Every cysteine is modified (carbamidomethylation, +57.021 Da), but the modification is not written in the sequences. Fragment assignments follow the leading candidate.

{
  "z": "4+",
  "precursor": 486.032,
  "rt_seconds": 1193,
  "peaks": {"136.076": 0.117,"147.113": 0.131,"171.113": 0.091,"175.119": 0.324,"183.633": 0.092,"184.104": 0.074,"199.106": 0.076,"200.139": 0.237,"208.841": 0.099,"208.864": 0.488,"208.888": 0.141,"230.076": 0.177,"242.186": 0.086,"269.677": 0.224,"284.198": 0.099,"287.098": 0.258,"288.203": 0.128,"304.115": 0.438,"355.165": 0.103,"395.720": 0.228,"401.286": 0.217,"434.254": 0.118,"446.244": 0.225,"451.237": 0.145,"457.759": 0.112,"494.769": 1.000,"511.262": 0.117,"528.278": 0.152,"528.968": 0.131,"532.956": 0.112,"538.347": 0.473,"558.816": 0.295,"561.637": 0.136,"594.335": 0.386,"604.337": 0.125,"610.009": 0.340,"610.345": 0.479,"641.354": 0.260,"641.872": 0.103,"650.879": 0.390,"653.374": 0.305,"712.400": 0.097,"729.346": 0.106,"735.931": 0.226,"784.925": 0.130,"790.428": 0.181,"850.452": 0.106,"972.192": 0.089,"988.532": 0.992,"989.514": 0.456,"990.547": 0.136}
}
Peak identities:
171.11 int. GL
175.12 y1
199.11 int. PT
200.14 int. AK
230.08 int. DN
242.19 b2
269.68 y4++
284.20 int. GLL
287.10 int. DNG
288.20 y2
395.72 y6++
401.29 y3
434.25 y11+++
446.24 y7++
457.76 y16++++
494.77 y8++
528.28 b5
528.97 y14+++
538.35 y4
558.82 y9++
594.34 y10++
610.01 y16+++
610.35 y16+++ M+1
641.35 b6
641.87 y11-H2O++
650.88 y11++
653.37 y5
735.93 y13++
790.43 y6
988.53 y8
Best match: LKDNGLLAKPTHDHIIR - 0.99
PTMs: none
Elemental formula: C86H145N27O24
Calculated monoisotopic mass: 1940.0956 Da
Share of listed intensity explained: 71%
Precursor neutral mass: 1940.099 Da
Stretches of unproven order: none

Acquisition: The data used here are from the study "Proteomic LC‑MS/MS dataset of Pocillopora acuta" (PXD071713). Material from Pocillopora acuta was analysed. Experimental condition: material: whole larvae (pool of 10); time: stage 4 settler. Digestion: trypsin. Instrument and fragmentation method: Q Exactive HF, HCD.